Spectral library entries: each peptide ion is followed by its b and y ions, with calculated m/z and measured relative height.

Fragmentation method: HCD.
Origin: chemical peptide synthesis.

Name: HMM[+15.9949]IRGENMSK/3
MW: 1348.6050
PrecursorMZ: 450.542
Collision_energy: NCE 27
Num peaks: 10
147.113 41 y1
234.145 27 y2
269.107 16 b2
436.199 9 b7²⁺
479.228 4 y4
493.221 100 b8²⁺
541.260 21 y9²⁺
558.741 52 b9²⁺
602.257 47 b10²⁺
606.780 75 y10²⁺

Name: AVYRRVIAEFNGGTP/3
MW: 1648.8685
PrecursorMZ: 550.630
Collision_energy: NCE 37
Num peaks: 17
116.071 100 y1
171.113 3 b2
217.118 4 y2
323.693 4 b5²⁺
373.227 1 b6²⁺
429.769 3 b7²⁺
465.288 6 b8²⁺
490.277 2 b4
529.809 36 b9²⁺
603.343 17 b10²⁺
646.378 5 b5
660.365 11 b11²⁺
688.875 12 b12²⁺
717.386 20 b13²⁺
767.910 2 b14²⁺
1058.611 1 b9
1205.679 1 b10

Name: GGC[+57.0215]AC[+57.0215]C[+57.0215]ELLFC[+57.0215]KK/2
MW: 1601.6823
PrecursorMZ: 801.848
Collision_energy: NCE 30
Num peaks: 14
147.113 40 y1
275.081 65 b3
275.208 32 y2
346.118 28 b4
435.238 65 y3
582.307 69 y4
695.391 45 y5
744.827 35 y11²⁺
808.475 39 y6
908.306 30 b8
937.518 47 y7
1097.548 100 y8
1257.579 76 y9
1328.616 46 y10

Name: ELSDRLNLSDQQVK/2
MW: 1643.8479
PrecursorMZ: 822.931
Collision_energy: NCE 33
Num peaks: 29
147.113 46 y1
243.134 12 b2
246.181 46 y2
374.240 10 y3
414.714 2 b7²⁺
471.256 2 b8²⁺
502.298 24 y4
572.286 6 b10²⁺
600.838 20 y10²⁺
617.325 8 y5
636.315 9 b11²⁺
658.352 2 y11²⁺
700.344 16 b12²⁺
701.868 5 y12²⁺
704.357 14 y6
714.378 8 b6
749.878 6 b13²⁺
758.410 9 y13²⁺
817.441 6 y7
828.421 20 b7
931.484 8 y8
941.505 30 b8
1028.537 21 b9
1044.568 4 y9
1143.564 100 b10
1271.623 41 b11
1399.681 34 b12
1402.729 3 y12
1498.750 16 b13

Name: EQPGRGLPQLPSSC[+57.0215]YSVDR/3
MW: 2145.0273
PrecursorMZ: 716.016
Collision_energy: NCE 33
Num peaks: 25
175.119 15 y1
258.108 12 b2
290.146 3 y2
355.161 1 b3
389.214 1 y3
418.225 2 b8²⁺
476.246 6 y4
482.254 7 b9²⁺
535.732 40 y9²⁺
538.796 3 b10²⁺
592.274 3 y10²⁺
625.305 1 b6
639.310 10 y5
704.830 1 y12²⁺
738.389 12 b7
799.340 9 y6
835.442 2 b8
886.372 18 y7
944.970 69 y17²⁺
963.501 21 b9
973.404 26 y8
1070.457 100 y9
1076.585 19 b10
1183.541 7 y10
1408.653 1 y12

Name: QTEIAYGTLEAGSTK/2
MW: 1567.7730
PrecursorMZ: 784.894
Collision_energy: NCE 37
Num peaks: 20
147.113 23 y1
230.114 59 b2
248.160 22 y2
335.193 24 y3
359.156 42 b3
392.214 63 y4
463.251 100 y5
472.240 12 b4
543.277 5 b5
592.294 47 y6
705.378 30 y7
763.362 3 b7
806.425 19 y8
863.447 85 y9
1026.510 59 y10
1097.547 54 y11
1210.631 11 y12
1321.627 3 b13
1339.674 8 y13
1440.722 2 y14

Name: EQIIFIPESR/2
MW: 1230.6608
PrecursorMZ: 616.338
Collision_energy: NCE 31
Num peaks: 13
175.119 7 y1
258.108 58 b2
262.151 18 y2
301.169 1 y5²⁺
371.193 24 b3
391.194 1 y3
484.277 5 b4
488.246 74 y4
601.330 37 y5
631.345 3 b5
748.399 100 y6
861.483 70 y7
974.567 42 y8

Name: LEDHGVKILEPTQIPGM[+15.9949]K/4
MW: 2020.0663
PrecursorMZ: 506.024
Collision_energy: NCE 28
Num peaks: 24
147.113 5 y1
224.615 29 y4²⁺
243.134 5 b2
294.148 5 y2
351.170 6 y3
411.228 10 b11³⁺
444.910 6 b12³⁺
446.748 1 b8²⁺
448.222 100 y4
495.220 1 b4
503.290 2 b9²⁺
552.241 1 b5
561.307 14 y5
567.811 17 b10²⁺
616.338 8 b11²⁺
651.310 7 b6
666.862 17 b12²⁺
689.365 4 y6
730.891 36 b13²⁺
779.405 2 b7
787.433 2 b14²⁺
892.489 3 b8
1005.573 3 b9
1134.615 7 b10

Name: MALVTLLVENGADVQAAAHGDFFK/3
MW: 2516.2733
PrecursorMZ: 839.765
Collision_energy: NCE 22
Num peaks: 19
147.113 4 y1
203.085 23 b2
294.181 4 y2
316.169 44 b3
415.237 23 b4
516.285 12 b5
629.369 21 b6
717.344 17 y14²⁺
742.453 22 b7
750.357 14 y6
774.365 34 y15²⁺
821.394 77 y7
838.887 54 y16²⁺
841.522 7 b8
888.421 100 y17²⁺
944.963 99 y18²⁺
1001.505 44 y19²⁺
1052.029 82 y20²⁺
1101.563 31 y21²⁺